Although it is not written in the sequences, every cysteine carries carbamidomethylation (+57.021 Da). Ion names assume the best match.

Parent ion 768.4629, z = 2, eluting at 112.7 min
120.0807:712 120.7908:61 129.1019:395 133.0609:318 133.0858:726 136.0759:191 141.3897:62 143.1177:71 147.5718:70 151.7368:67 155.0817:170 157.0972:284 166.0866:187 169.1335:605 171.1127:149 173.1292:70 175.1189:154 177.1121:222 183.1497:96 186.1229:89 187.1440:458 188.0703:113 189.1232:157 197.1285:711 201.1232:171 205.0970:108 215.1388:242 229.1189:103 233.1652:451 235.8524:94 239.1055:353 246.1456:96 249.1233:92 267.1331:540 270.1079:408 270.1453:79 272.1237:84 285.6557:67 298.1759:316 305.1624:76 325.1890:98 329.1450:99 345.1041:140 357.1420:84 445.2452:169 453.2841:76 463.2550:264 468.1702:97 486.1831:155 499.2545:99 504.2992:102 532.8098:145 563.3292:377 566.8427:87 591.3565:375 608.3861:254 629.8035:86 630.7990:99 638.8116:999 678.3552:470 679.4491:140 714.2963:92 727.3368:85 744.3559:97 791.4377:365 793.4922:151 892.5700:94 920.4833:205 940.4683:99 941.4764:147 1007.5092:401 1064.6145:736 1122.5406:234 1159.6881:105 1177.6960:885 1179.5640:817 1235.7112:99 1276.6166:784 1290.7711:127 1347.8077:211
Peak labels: 189.1232 y2, 246.1456 y3, 453.2841 b4, 679.4491 b6, 793.4922 b7, 892.5700 b8, 504.2992 b9++, 1064.6145 b10, 532.8098 b10++, 1177.6960 b11, 1290.7711 b12, 1347.8077 b13, 171.1127 y2-H2O, 1159.6881 b11-H2O
ID: KPNLILNVDGLIGVA (99%)
Modified residues: none; Formula: C70H122N18O20; Calculated monoisotopic mass: 1534.9083 Da; Matched intensity: 16%; Cleavages seen: 9 of 14; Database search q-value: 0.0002; From protein: ATP-citrate synthase (ACLY, P53396); Location: 1018-1032; Neutral mass: 1534.911 Da; Termini: one end was not made by the enzyme; Order not shown by the fragments: K1-L4, V14-A15

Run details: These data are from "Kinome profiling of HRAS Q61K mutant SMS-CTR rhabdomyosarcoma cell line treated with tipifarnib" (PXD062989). Sample source (organism): Homo sapiens. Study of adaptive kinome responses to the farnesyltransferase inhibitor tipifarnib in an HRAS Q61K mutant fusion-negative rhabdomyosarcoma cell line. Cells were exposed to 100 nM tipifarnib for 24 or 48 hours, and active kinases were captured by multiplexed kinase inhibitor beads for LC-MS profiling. Experimental condition: strain: SMS-CTR; material: rhabdomyosarcoma cell line; genotype: HRAS Q61K mutant; extract: multiplexed kinase inhibitor bead enrichment. Digestion protease: trypsin. Instrument = Q Exactive HF; fragmentation = HCD.